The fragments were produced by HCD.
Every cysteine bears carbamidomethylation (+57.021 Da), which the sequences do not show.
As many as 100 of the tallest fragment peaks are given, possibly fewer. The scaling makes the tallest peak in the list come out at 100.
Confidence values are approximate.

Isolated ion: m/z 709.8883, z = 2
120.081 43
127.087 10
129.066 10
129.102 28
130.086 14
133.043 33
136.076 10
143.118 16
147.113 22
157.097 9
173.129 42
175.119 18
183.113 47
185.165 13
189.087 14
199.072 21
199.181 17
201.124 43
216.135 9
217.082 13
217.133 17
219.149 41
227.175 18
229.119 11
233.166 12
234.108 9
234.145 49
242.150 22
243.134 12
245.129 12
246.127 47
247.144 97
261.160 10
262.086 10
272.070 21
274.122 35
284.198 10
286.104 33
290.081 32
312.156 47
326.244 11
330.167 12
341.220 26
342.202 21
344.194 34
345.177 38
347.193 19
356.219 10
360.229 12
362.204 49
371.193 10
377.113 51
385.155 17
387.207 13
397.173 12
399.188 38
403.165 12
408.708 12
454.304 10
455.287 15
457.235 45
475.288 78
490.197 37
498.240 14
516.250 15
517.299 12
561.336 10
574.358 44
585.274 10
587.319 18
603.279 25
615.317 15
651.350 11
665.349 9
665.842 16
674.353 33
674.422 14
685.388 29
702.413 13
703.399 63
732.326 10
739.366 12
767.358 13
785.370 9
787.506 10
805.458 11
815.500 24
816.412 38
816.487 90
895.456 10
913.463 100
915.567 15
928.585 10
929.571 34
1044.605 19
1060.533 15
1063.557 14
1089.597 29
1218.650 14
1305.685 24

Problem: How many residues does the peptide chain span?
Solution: 12 residues.

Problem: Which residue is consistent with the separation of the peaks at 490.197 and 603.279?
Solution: Spacing 113.082 -> leucine or isoleucine (L/I), residue mass 113.084.

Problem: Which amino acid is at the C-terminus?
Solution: Lysine (K)

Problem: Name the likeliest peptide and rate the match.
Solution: ISECIIQ(+0.98)VLQSK
Confidence: 0.99

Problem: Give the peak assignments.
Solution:
816.487	y7
475.288	y4
703.399	y6
377.113	int(SEC)
362.204	y3
234.145	y2
312.156	b3-H2O
183.113	b2-H2O
574.358	y5
201.124	b2
173.129	a2
345.177	y3-NH3
490.197	b4
929.571	y8
344.194	y3-H2O
133.043	C(cam) immonium
685.388	y6-H2O
1089.597	y9
129.102	y1-H2O
341.220	int(VLQ)
603.279	b5
1305.685	y11
147.113	y1
342.202	int(IQ(+0.98)V)
385.155	int(ECI-H2O)
455.287	int(IIQ(+0.98)V)
516.250	int(ECII)
130.086	y1-NH3
1218.650	y10
387.207	int(CII)
330.167	b3
403.165	int(ECI)
356.219	int(IIQ(+0.98))
585.274	b5-H2O
216.135	y2-H2O